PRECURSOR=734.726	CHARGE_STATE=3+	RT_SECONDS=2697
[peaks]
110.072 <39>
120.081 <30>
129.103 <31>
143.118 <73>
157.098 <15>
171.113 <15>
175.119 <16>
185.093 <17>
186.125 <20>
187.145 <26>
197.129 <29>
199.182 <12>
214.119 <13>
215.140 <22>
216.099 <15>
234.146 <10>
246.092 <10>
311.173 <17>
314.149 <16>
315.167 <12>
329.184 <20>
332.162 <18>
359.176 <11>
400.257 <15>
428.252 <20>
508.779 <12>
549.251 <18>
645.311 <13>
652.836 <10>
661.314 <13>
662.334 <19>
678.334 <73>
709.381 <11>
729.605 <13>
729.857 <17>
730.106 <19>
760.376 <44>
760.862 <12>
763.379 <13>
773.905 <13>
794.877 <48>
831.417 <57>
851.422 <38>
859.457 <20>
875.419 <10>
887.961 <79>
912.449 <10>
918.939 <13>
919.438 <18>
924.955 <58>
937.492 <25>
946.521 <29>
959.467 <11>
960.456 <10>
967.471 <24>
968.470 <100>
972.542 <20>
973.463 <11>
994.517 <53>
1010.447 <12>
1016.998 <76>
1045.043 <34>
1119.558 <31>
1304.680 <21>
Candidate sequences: {"ITNVIDELGKSIQELGEESK": "99%"}
Modified residues: none
Molecular formula: C94H160N24O36
Calculated mass: 2201.1427 Da
Cleavages seen: 13 of 19
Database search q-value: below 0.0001
Protein match: Methyl-accepting chemotaxis protein (MMP0413, Q6M058)
Position in protein: 525-544
Taxon: Methanococcus maripaludis
Order taken from the database: G9-K10, S11-I12, Q13-E14, G16-E18, S19-K20
Identified fragments: y1-H2O (129.103), a2 (187.145), b2-H2O (197.129), b2 (215.140), y2 (234.146), b3-H2O (311.173), int. TNV (315.167), b3 (329.184), a4 (400.257), b4 (428.252), y5 (549.251), y6-NH3 (645.311), y12²⁺ (652.836), y6 (662.334), y13²⁺ (709.381), y14²⁺ (773.905), y15²⁺ (831.417), y16²⁺ (887.961), y8 (919.438), y17²⁺ (937.492), y18²⁺ (994.517), y19²⁺ (1045.043), y10 (1119.558), y12 (1304.680)

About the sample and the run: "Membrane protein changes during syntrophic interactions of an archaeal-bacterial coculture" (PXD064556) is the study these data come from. Organisms in this study: Nitratidesulfovibrio vulgaris str. Hildenborough and Methanococcus maripaludis S2. Recorded for this sample: treatment: monoculture; material: whole cells; medium: CCMA medium, anaerobic, 37 °C; time: stationary phase. The protease here was trypsin. Run on Orbitrap Exploris 480, fragmented with HCD.